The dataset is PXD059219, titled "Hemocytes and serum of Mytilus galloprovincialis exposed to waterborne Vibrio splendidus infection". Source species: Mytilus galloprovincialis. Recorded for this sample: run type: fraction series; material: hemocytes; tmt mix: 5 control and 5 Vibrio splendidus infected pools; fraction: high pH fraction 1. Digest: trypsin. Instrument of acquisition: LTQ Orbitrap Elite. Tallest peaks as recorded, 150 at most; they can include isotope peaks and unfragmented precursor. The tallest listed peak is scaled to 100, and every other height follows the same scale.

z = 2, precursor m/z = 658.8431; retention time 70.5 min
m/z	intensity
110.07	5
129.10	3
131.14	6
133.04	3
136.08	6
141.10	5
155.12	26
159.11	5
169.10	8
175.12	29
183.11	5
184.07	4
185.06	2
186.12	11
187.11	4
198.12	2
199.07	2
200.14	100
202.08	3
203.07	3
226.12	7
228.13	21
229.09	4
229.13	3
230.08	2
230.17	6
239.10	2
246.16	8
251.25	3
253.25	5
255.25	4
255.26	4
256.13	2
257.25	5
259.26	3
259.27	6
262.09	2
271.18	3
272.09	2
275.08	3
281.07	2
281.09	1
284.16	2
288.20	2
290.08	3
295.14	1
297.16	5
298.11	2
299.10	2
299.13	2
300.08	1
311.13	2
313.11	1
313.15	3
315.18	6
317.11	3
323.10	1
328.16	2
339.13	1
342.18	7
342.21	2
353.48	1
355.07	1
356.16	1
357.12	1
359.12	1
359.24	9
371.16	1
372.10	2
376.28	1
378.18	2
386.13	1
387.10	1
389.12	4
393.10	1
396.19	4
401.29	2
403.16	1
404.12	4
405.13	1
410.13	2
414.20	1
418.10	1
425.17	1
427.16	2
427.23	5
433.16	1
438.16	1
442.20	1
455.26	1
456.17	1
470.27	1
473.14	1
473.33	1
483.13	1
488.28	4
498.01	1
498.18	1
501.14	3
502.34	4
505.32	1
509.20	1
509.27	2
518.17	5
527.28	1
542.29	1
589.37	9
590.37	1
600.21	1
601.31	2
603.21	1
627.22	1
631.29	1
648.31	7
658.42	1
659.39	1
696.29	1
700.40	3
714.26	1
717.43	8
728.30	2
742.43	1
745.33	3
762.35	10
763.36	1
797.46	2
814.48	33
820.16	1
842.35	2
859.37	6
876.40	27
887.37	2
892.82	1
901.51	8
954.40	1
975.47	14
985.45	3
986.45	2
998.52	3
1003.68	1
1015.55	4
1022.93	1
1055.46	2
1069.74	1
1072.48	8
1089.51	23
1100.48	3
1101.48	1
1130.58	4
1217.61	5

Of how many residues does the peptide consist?
A total of 12 residues.

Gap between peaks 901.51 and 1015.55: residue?
Observed 114.04, residue mass 114.04, matched to asparagine (N).

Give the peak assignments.
175.12 y1 +R | 288.20 y2 +L | 401.29 y3 +I | 502.34 y4 +T | 589.37 y5 +S | 717.43 y6 +Q | 814.48 y7 +P | 901.51 y8 +S | 1015.55 y9 +N | 1130.58 y10 +D | 1217.61 y11 +S | 187.11 b2 +VS | 271.18 y2-NH3 | 700.40 y6-NH3 | 998.52 y9-NH3 | 169.10 b2-H2O | 159.11 a2 | 295.14 SPQ-H2O internal | 299.10 SDN-H2O internal | 299.13 NSP internal | 313.15 SPQ internal | 317.11 SDN internal | 414.20 PQST internal | 527.28 PQSTI internal | 590.37 y5 isotope

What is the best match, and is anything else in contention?
VSDNSPQSTILR 0.99

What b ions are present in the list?
b2.

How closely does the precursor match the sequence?
From the calculated m/z, 658.8439, an error of -1.2 ppm follows.

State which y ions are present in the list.
y1, y2, y3, y4, y5, y6, y7, y8, y9, y10 and y11.

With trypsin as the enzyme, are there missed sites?
No, none.